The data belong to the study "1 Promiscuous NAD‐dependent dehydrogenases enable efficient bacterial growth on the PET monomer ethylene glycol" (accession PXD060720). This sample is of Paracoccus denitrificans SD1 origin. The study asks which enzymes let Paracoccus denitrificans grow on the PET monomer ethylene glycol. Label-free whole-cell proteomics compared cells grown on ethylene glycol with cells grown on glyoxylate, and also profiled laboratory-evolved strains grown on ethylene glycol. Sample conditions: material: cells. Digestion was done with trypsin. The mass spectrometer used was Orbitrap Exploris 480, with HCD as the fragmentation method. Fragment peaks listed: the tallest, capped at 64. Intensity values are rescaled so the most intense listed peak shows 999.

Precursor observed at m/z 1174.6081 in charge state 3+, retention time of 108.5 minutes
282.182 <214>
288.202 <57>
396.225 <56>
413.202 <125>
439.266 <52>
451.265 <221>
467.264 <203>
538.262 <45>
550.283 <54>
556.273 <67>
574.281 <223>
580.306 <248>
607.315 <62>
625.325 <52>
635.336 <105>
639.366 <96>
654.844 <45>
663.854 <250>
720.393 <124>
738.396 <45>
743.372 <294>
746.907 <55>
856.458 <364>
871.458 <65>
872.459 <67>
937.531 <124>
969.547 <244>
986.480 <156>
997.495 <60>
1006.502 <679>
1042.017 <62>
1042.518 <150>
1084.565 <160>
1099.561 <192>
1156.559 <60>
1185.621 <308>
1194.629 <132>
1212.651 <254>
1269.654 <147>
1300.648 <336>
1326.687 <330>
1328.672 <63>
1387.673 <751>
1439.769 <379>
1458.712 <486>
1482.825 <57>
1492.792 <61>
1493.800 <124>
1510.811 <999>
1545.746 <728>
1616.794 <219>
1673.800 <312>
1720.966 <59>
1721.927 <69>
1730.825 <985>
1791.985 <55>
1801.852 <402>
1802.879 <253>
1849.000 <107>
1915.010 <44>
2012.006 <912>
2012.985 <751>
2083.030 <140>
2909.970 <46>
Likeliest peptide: KEQSTPSIDLLGGLAPLAGGASASDTDILYEYIR, 99%
Modifications: none
Monoisotopic mass: 3520.7937 Da
Mass error: +2.5 ppm
Intensity explained: 88%
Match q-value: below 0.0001
Order not fixed by the main ion series: K1-T5, P6-I8, P16-L17, I33-R34
Identified fragments: 282.182 internal-LAP, 288.202 y(2), 396.225 internal-PLAGG, 413.202 internal-PSID, 451.265 y(3), 467.264 internal-PLAGGA, 550.283 b(10)++, 556.273 b(5)-H2O, 574.281 b(5), 580.306 y(4), 635.336 b(12)++, 654.844 b(13)-H2O++, 663.854 b(13)++, 720.393 b(14)++, 743.372 y(5), 746.907 b(15)-H2O++, 856.458 y(6), 871.458 b(8), 872.459 b(8) iso1, 969.547 y(7), 986.480 b(9), 997.495 y(19)-H2O++, 1006.502 y(19)++, 1042.017 y(20)++, 1042.518 y(20)++ iso1, 1084.565 y(8), 1099.561 b(10), 1185.621 y(9), 1194.629 b(11)-H2O, 1212.651 b(11), 1269.654 b(12), 1300.648 y(10), 1326.687 b(13), 1387.673 y(11), 1439.769 b(14), 1458.712 y(12), 1482.825 a(15), 1492.792 b(15)-H2O, 1493.800 b(15)-NH3, 1510.811 b(15), 1545.746 y(13), 1616.794 y(14), 1673.800 y(15), 1720.966 b(17), 1730.825 y(16), 1791.985 b(18), 1801.852 y(17), 1849.000 b(19), 2012.006 y(19), 2083.030 y(20)